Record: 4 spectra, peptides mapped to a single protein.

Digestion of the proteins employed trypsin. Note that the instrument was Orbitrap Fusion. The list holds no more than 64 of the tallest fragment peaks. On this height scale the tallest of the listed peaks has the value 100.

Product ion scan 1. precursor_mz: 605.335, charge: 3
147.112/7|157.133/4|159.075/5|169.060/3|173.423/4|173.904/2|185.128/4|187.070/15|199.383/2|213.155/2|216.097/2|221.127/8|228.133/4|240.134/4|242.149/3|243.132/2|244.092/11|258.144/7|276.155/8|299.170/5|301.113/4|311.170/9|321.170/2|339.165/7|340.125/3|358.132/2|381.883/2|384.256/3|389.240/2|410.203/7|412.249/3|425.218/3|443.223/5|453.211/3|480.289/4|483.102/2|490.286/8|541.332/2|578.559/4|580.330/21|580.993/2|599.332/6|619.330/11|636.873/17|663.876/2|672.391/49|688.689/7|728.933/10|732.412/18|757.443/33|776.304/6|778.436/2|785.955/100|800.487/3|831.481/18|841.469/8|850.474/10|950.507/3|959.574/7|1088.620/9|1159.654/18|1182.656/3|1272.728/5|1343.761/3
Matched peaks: 147.112 is y1; 276.155 is y2; 389.240 is y3; 490.286 is y4; 619.330 is y5; 732.412 is y6; 831.481 is y7; 959.574 is y8; 480.289 is y8^2; 1088.620 is y9; 1159.654 is y10; 580.330 is y10^2; 1272.728 is y11; 636.873 is y11^2; 672.391 is y12^2; 728.933 is y13^2; 757.443 is y14^2; 785.955 is y15^2; 850.474 is y16^2; 244.092 is b3; 301.113 is b4; 358.132 is b5; 258.144 is y2-H2O; 663.876 is y12-NH3^2; 841.469 is y16-H2O^2; 340.125 is b5-H2O; 453.211 is b6-H2O; 216.097 is a3; 599.332 is precursor-H2O^3; 157.133 is IA-CO internal; 159.075 is GE-CO internal; 169.060 is GE-H2O internal; 185.128 is IA internal; 187.070 is GE internal; 228.133 is GGI internal; 242.149 is GIA internal; 243.132 is LE internal; 299.170 is GGIA internal
Sequence: GGEGGIALAEKVLETLEK - 0.99

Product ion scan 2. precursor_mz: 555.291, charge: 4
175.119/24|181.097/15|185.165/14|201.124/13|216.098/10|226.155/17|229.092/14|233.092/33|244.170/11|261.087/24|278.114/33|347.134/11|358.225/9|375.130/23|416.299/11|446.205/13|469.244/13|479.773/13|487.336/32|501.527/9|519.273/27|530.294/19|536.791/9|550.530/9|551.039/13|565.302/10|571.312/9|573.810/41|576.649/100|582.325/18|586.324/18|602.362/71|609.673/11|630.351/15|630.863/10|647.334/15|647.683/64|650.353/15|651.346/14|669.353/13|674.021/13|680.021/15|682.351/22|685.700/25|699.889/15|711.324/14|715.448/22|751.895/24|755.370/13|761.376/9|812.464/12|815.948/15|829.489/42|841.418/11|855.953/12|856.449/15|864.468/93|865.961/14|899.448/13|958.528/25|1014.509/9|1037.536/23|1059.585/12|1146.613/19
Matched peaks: 175.119 is y1; 416.299 is y3; 487.336 is y4; 244.170 is y4^2; 602.362 is y5; 715.448 is y6; 358.225 is y6^2; 829.489 is y7; 958.528 is y8; 479.773 is y8^2; 1059.585 is y9; 530.294 is y9^2; 1146.613 is y10; 573.810 is y10^2; 630.351 is y11^2; 751.895 is y13^2; 815.948 is y14^2; 864.468 is y15^2; 576.649 is y15^3; 609.673 is y16^3; 647.683 is y18^3; 685.700 is y19^3; 278.114 is b2; 812.464 is y7-NH3; 565.302 is y10-NH3^2; 855.953 is y15-NH3^2; 261.087 is b2-NH3; 375.130 is b4-NH3; 551.039 is precursor-NH3^4; 201.124 is LS internal; 226.155 is PK internal; 229.092 is NGG internal; 469.244 is PKDQ internal; 582.325 is PKDQL internal; 669.353 is PKDQLS internal; 856.449 is y15-NH3^2 13C
Sequence: YNGGVPKDQLSTENLDALKR - 0.99

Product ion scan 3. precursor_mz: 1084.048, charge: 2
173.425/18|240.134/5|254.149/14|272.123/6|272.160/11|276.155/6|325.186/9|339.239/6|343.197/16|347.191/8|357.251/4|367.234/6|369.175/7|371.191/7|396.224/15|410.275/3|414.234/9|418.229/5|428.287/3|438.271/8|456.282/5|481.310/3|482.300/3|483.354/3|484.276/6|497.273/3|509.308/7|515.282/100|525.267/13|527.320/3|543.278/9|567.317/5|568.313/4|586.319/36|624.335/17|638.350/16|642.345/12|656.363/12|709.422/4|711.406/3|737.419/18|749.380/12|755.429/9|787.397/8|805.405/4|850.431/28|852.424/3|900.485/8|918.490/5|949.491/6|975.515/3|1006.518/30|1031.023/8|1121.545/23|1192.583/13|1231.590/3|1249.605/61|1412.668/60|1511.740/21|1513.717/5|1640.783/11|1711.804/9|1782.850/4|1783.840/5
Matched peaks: 276.155 is y2; 347.191 is y3; 418.229 is y4; 515.282 is y5; 586.319 is y6; 749.380 is y7; 850.431 is y8; 949.491 is y9; 1006.518 is y10; 1121.545 is y11; 1192.583 is y12; 1249.605 is y13; 1412.668 is y14; 1511.740 is y15; 1640.783 is y16; 1711.804 is y17; 1782.850 is y18; 272.160 is b3; 456.282 is b5; 527.320 is b6; 656.363 is b7; 755.429 is b8; 918.490 is b9; 975.515 is b10; 497.273 is y5-H2O; 568.313 is y6-H2O; 1231.590 is y13-H2O; 254.149 is b3-H2O; 367.234 is b4-H2O; 438.271 is b5-H2O; 509.308 is b6-H2O; 638.350 is b7-H2O; 737.419 is b8-H2O; 900.485 is b9-H2O; 428.287 is a5; 240.134 is APA internal; 272.123 is AAE internal; 343.197 is GTIA internal; 369.175 is PAAE internal; 371.191 is AAEV internal; 1783.840 is y18 13C
Sequence: IGTIAAEVYGADGVTYAPAAEK - 0.99

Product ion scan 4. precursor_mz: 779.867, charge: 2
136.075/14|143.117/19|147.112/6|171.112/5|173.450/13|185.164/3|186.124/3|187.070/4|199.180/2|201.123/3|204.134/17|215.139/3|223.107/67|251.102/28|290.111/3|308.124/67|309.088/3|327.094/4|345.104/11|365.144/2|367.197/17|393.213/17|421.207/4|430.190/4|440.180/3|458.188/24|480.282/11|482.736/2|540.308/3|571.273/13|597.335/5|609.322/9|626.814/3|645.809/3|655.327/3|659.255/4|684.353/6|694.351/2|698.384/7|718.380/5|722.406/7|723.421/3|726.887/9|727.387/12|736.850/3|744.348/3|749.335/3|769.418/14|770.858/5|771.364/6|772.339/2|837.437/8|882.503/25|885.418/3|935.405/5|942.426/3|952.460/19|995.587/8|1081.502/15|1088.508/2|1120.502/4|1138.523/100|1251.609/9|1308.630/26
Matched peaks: 147.112 is y1; 204.134 is y2; 367.197 is y3; 480.282 is y4; 609.322 is y5; 722.406 is y6; 837.437 is y7; 952.460 is y8; 1081.502 is y9; 1138.523 is y10; 1251.609 is y11; 1308.630 is y12; 251.102 is b2; 308.124 is b3; 421.207 is b4; 186.124 is y2-H2O; 645.809 is y12-H2O^2; 290.111 is b3-H2O; 223.107 is a2; 393.213 is a4; 770.858 is precursor-H2O^2; 143.117 is GI-CO internal; 171.112 is GI internal; 187.070 is GE internal; 136.075 is Imm-Y; 771.364 is precursor-H2O^2 13C
Sequence: SYGIGEDDLELYGK - 0.99

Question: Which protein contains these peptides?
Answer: Formate--tetrahydrofolate ligase (fhs, C0D989, [Clostridium] asparagiforme).

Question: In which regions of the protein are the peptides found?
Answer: SYGIGEDDLELYGK (22-35), YNGGVPKDQLSTENLDALKR (336-355), GGEGGIALAEKVLETLEK (412-429), IGTIAAEVYGADGVTYAPAAEK (448-469).

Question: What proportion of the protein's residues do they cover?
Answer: 13% coverage, from 74 of 556 residues.